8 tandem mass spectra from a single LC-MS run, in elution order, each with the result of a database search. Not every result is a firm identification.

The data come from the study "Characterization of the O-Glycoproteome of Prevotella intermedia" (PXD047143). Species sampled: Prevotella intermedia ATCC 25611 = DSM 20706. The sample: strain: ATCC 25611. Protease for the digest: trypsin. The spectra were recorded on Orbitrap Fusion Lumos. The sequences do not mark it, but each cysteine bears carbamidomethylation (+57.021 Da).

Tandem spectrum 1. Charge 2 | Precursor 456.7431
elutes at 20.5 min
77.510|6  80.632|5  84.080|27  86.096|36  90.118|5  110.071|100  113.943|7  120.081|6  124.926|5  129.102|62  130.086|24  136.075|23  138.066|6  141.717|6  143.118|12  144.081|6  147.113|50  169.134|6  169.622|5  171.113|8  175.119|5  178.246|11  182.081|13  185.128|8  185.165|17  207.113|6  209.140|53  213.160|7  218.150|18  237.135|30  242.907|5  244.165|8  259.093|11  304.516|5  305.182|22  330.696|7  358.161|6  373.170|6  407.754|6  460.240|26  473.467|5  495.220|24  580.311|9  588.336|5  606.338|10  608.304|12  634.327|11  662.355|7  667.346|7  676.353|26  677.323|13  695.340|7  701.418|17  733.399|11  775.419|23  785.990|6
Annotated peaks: none
Candidate peptides: none found

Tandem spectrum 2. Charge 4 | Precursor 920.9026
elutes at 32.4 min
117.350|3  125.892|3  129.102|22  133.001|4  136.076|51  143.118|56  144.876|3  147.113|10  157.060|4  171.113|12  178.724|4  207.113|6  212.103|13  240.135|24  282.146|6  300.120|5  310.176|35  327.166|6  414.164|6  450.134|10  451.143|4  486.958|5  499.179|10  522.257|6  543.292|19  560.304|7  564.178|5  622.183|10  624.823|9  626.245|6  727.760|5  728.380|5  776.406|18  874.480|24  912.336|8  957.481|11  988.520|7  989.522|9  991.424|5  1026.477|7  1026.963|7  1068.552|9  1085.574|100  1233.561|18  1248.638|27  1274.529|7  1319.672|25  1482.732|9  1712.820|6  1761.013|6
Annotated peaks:
  129.102 y1-H2O+
  136.076 imm(Y)
  143.118 a2+
  147.113 y1+
  171.113 b2+
  212.103 int(NP)
  300.120 int(PSD)
  310.176 y2+
  414.164 int(PSDN)
  522.257 y4+
  543.292 y9++
  624.823 y10++
  626.245 int(PSDNPD)
  874.480 y7+
  988.520 y8+
  989.522 y8+ iso1
  1026.963 y18++
  1068.552 y9-NH3+
  1085.574 y9+
  1233.561 y22++
  1248.638 y10+
  1319.672 y11+
  1482.732 y12+
Candidate peptides:
#1 GLCSYMSDATKPSDNPDN[Deamidated]GDAYAYPNPVRPDYK at M+1, 60%
#2 GLCSYMSDATKPSDN[Deamidated]PDNGDAYAYPNPVRPDYK at M+1, 30%

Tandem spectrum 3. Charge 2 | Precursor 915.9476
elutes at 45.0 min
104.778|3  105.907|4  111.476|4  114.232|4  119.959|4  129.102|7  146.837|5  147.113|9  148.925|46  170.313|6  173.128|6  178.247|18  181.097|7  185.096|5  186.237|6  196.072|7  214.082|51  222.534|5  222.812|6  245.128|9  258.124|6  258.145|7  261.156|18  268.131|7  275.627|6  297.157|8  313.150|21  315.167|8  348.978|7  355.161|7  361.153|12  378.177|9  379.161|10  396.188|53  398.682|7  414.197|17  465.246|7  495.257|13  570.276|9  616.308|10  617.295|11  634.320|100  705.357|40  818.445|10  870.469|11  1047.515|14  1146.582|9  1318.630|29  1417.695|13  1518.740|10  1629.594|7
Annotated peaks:
  129.102 y1-H2O+
  147.113 y1+
  196.072 b2-H2O+
  214.082 b2+
  245.128 int(PF)
  258.145 int(TVG)
  261.156 y2+
  297.157 int(NVT-H2O)
  313.150 b3+
  315.167 int(NVT)
  396.188 b4-H2O+
  414.197 b4+
  495.257 b5-H2O+
  616.308 y5-H2O+
  617.295 y5-NH3+
  634.320 y5+
  705.357 y6+
  818.445 y7+
  1047.515 y9+
  1146.582 y10+
  1318.630 y12+
  1417.695 y13+
  1518.740 y14+
Candidate peptides:
#1 [Acetyl]-GNVTVGDVNDIAPFENK, 85%
Mods: acetylation on the N-terminus | Formula: C79H123N21O29 | Monoisotopic mass: 1829.8796 Da

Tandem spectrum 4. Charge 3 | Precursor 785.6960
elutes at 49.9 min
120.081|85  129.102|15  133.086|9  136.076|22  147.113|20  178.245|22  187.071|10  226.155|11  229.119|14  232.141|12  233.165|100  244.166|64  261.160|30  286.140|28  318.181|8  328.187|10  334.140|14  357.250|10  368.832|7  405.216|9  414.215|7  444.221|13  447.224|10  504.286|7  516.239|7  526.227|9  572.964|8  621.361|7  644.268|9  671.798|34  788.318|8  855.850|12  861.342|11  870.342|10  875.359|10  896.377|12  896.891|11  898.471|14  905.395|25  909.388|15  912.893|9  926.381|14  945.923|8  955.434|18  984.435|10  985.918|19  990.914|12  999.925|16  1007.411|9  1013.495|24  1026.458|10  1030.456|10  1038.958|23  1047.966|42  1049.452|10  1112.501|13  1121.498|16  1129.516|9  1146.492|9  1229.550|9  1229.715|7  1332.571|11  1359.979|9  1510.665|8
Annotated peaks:
  120.081 imm(F)
  129.102 y1-H2O+
  136.076 imm(Y)
  147.113 y1+
  187.071 int(GE)
  226.155 y2-H2O+
  229.119 int(EV)
  233.165 a2+
  244.166 y2+
  261.160 b2+
  286.140 int(GEV)
  318.181 b3+
  328.187 int(EVV)
  334.140 int(FGE)
  357.250 y3+
  447.224 b4+
  621.361 y5+
  896.891 y16-NH3++
  898.471 y7+
  905.395 y16++
  945.923 y17-H2O++
  1013.495 y8+
  1038.958 y19-H2O++
  1047.966 y19++
  1112.501 y20-H2O++
  1121.498 y20++
Candidate peptides:
#1 LFGEVVEVASSADDNYTYLPK with a calcium ion in place of two protons (+37.947 Da); the site is not settled, 90%
Protein: Phosphoserine aminotransferase (serC, A0A2D3L5L3) | Taxon: Prevotella intermedia

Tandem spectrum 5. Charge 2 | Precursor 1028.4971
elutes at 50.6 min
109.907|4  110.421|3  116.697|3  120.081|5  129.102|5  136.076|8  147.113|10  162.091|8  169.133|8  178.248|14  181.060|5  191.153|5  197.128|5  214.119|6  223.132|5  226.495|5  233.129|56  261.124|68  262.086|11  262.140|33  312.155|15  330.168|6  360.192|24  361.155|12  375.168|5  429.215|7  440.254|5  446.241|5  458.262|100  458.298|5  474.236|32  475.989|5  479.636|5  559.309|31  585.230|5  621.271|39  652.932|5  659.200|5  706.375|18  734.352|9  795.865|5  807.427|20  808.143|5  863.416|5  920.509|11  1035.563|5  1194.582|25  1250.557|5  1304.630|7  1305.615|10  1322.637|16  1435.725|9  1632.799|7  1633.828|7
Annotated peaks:
  120.081 imm(F)
  129.102 y1-H2O+
  136.076 imm(Y)
  147.113 y1+
  162.091 a1+
  169.133 int(PV-CO)
  197.128 int(PV)
  214.119 int(VN)
  233.129 a2+
  261.124 b2+
  262.086 int(NM[Oxidation])
  262.140 y2+
  312.155 int(PVD)
  360.192 b3+
  361.155 int(VNM[Oxidation])
  375.168 int(NM[Oxidation]L)
  440.254 y4-H2O+
  446.241 a4+
  458.262 y4+
  474.236 b4+
  559.309 y5+
  621.271 b5+
  706.375 y6+
  734.352 b6+
  807.427 y7+
  920.509 y8+
  1194.582 y10+
  1304.630 y11-H2O+
  1305.615 y11-NH3+
  1322.637 y11+
  1435.725 y12+
  1632.799 y14-CH4SO+
Candidate peptides:
#1 [Delta:H(2)C(2)]-YAVNM[Oxidation]LQCNLTFTPVDK, 90%
Mods: an acetaldehyde adduct on the N-terminus and oxidation on M5 | Monoisotopic mass: 2054.9805 Da

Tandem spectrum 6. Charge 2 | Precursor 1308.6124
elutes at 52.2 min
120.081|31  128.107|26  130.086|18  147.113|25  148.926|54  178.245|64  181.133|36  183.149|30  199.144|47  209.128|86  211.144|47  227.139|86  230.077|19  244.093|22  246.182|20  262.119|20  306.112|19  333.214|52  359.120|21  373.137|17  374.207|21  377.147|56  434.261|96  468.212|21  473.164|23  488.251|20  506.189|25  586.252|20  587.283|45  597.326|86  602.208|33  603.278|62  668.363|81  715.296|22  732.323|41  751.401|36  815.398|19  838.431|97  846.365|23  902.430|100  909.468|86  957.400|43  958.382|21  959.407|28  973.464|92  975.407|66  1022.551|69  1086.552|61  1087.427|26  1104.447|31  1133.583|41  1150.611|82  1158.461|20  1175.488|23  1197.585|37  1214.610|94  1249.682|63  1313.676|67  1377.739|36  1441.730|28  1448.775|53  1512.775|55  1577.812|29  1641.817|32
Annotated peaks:
  120.081 imm(F)
  128.107 a1+
  130.086 y1-NH3+
  147.113 y1+
  199.144 a2+
  209.128 b2-H2O+
  227.139 b2+
  230.077 int(ND)
  244.093 int(EN)
  246.182 y2+
  262.119 int(FN)
  306.112 int(ASM[Oxidation])
  333.214 y3+
  359.120 int(NDE)
  373.137 int(ENE)
  374.207 b3+
  377.147 int(FND)
  434.261 y4+
  473.164 int(NDEN)
  488.251 b4+
  506.189 int(FNDE)
  586.252 b5-NH3+
  597.326 y5+
  603.278 b5+
  668.363 y6+
  715.296 b6-NH3+
  732.323 b6+
  751.401 y7-CH4SO+
  815.398 y7+
  838.431 y8-CH4SO+
  846.365 b7+
  902.430 y8+
  909.468 y9-CH4SO+
  957.400 b8-H2O+
  958.382 b8-NH3+
  973.464 y9+
  975.407 b8+
  1022.551 y10-CH4SO+
  1086.552 y10+
  1087.427 b9-NH3+
  1104.447 b9+
  1150.611 y11-CH4SO+
  1158.461 b10-NH3+
  1175.488 b10+
  1197.585 y11-NH3+
  1214.610 y11+
  1249.682 y12-CH4SO+
  1313.676 y12+
  1377.739 y13-CH4SO+
  1441.730 y13+
  1448.775 y14-CH4SO+
  1512.775 y14+
  1577.812 y15-CH4SO+
  1641.817 y15+
Candidate peptides:
#1 [Acetyl]-LAFNDENEEAQVQLASM[Oxidation]AYTSVK, 75%

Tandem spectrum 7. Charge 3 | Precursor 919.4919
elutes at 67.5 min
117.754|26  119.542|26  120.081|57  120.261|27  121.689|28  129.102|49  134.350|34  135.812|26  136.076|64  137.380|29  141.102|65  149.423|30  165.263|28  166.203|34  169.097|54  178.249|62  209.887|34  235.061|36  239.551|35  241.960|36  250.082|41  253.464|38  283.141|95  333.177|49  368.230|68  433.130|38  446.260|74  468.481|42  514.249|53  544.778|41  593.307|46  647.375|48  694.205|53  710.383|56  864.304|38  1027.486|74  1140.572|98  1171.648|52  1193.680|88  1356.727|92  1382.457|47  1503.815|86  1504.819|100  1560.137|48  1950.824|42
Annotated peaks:
  120.081 imm(F)
  129.102 y1-H2O+
  136.076 imm(Y)
  141.102 a2+
  169.097 b2+
  283.141 b4+
  333.177 y3+
  446.260 y4+
  593.307 b7-H2O+
  710.383 b8+
  1027.486 b11+
  1140.572 b12+
  1193.680 y10+
  1503.815 y12+
  1504.819 y12+ iso1
Candidate peptides:
#1 PAGGINTVMDAIIFYTIYKEILGEK, 90%
Mods: none | Formula: C128H202N28O37S | Monoisotopic mass: 2755.4506 Da

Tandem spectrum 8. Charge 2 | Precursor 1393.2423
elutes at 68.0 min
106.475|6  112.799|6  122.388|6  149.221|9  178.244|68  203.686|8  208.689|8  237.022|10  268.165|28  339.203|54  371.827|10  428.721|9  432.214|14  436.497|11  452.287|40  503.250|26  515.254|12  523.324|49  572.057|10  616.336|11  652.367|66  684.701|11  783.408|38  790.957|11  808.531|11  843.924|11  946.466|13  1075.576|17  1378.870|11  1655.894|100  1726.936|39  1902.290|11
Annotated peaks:
  268.165 b3+
  339.203 b4+
  452.287 b5+
  523.324 b6+
  652.367 b7+
  783.408 b8+
  946.466 b9+
  1075.576 y9+
  1655.894 y15+
  1726.936 y16+
Candidate peptides:
#1 [Delta:H(2)C(2)]-AGIAIAEMYLAPLALADSVLTENEKR, 40%